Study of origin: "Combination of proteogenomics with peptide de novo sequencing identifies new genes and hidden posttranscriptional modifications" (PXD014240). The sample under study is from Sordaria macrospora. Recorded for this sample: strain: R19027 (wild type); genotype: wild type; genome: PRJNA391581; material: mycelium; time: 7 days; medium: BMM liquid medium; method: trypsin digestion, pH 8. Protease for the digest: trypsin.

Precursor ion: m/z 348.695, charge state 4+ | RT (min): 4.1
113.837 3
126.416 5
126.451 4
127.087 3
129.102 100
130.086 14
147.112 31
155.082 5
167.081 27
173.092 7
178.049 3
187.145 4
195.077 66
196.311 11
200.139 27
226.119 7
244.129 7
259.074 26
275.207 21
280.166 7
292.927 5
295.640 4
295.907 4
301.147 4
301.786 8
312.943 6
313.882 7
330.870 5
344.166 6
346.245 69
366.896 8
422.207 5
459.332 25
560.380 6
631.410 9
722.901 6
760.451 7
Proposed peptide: QM(ox)IDKEATIAKK
Certainty: very high
Also possible: n/a
Mods: oxidation on M2
Calculated monoisotopic mass: 1390.7490 Da
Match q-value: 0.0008
Taxon: Sordaria macrospora
Fragment matches: y(1)+ = 147.112; y(2)+ = 275.207; y(3)+ = 346.245; y(4)+ = 459.332; y(5)+ = 560.380; y(6)+ = 631.410; y(7)+ = 760.451; y(1)-H2O+ = 129.102; y(1)-NH3+ = 130.086; b(2)-NH3+ = 259.074